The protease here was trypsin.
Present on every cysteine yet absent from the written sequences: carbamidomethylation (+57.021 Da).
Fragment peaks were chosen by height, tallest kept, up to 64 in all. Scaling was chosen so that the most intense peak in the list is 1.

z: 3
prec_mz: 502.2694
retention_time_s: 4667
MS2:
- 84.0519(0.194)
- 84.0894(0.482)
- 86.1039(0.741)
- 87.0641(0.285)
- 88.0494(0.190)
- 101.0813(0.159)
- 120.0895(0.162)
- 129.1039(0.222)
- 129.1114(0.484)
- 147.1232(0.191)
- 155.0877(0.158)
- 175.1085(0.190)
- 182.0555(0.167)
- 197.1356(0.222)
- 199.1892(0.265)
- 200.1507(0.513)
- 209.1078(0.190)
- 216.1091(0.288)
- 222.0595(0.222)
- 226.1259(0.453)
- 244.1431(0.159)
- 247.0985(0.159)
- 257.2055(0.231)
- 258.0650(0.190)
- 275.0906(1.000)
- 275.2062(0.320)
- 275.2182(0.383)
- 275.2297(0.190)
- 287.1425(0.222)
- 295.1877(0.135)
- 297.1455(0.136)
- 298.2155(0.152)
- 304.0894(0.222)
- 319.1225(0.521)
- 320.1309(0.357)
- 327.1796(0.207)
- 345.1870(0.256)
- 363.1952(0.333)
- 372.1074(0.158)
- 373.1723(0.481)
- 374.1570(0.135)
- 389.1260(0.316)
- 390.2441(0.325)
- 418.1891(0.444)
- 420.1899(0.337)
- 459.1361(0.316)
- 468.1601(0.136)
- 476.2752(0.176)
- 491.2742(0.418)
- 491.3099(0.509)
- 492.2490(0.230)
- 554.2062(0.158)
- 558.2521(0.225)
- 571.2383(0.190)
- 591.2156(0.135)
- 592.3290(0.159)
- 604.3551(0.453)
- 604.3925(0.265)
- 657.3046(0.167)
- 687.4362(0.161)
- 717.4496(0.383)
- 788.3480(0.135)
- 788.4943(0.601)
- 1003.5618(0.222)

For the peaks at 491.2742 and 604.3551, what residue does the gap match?
The gap is 113.0809, which matches leucine or isoleucine (L/I), residue mass 113.0841.

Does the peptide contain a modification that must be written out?
Modifications to report: none.

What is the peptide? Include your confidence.
NCNLSQALITDKK
Confidence in the match: very strong, 99%

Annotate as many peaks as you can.
275.21 -> y2, 389.13 -> b3, 491.27 -> y4, 571.24 -> b5-H2O, 604.36 -> y5, 717.45 -> y6, 788.35 -> b7, 788.49 -> y7, 1003.56 -> y9

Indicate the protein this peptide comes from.
Septum site-determining protein MinD (minD, O25098, Helicobacter pylori), residues 67 to 79.

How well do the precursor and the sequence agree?
Error +9.9 ppm vs. calculated m/z 502.2645.

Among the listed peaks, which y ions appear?
y2, y4, y5, y6, y7 and y9.

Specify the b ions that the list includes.
b3 and b7.